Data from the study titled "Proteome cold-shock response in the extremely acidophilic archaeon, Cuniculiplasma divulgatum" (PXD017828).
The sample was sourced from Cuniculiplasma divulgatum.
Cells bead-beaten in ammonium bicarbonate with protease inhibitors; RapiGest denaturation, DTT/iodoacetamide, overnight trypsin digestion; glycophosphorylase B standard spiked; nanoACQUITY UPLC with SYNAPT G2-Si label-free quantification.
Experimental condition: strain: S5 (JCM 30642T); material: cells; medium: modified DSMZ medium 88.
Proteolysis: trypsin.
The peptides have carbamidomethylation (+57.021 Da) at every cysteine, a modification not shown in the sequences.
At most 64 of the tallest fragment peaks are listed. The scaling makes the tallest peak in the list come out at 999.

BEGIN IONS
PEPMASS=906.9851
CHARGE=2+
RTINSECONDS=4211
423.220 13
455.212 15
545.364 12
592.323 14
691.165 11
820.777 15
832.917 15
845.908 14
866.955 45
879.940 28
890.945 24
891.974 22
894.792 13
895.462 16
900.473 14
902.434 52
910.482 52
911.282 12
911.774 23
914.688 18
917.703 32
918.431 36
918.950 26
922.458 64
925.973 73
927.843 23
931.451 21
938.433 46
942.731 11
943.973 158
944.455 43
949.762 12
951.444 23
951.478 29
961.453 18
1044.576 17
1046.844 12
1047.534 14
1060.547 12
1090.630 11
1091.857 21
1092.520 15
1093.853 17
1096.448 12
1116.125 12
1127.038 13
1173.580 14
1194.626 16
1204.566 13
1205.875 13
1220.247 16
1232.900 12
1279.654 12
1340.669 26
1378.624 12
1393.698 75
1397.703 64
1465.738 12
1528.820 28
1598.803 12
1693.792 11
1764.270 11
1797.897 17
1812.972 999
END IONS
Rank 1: NGIENADLVGEGILSIAK, probability 0.60; else anything else, probability 0.40
Measured neutral mass: 1811.956 Da
Assignments:
- 1465.738: b15-NH3
- 1528.820: y15
- 1812.972: precursor